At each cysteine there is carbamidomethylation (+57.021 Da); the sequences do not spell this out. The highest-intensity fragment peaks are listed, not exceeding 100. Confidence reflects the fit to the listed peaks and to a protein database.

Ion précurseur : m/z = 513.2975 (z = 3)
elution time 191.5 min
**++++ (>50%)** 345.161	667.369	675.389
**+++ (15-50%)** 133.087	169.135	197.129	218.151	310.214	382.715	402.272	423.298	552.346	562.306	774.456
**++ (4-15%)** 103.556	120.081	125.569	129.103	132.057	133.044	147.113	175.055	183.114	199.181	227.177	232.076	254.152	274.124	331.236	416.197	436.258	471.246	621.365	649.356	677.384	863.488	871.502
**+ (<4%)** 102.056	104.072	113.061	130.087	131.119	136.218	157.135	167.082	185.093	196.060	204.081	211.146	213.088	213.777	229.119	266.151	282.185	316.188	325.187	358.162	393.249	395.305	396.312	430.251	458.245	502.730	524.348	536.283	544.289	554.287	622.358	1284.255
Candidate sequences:
1) PVLLEDPVLCALAK, confident
Elemental formula: C70H120N16O20S; Calculated monoisotopic mass: 1536.8586 Da; Matched intensity: 80%; Order not fixed by the main ion series: P1-V2
Ions assigned: 147.113 [y1]; 218.151 [y2]; 331.236 [y3]; 402.272 [y4]; 562.306 [y5]; 675.389 [y6]; 774.456 [y7]; 871.502 [y8]; 436.258 [y8^2+]; 197.129 [b2]; 310.214 [b3]; 423.298 [b4]; 552.346 [b5]; 667.369 [b6]; 863.488 [b8]; 129.103 [y1-H2O]; 130.087 [y1-NH3]; 649.356 [b6-H2O]; 169.135 [a2]; 395.305 [a4]; 524.348 [a5]; 185.093 [internal DP-CO]; 199.181 [internal LL-CO]; 204.081 [internal CA-CO]; 213.088 [internal DP]; 227.177 [internal LL]; 232.076 [internal CA]; 274.124 [internal LC]; 345.161 [internal LCA]; 358.162 [internal LED]; 416.197 [internal CALA]; 458.245 [internal LCAL]; 471.246 [internal LLED]; 102.056 [immonium E]; 133.044 [immonium C(cam)]

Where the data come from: Sample from Homo sapiens. Conditions of this sample: method: Q Exactive, LC-MS/MS. The data were collected using HCD fragmentation.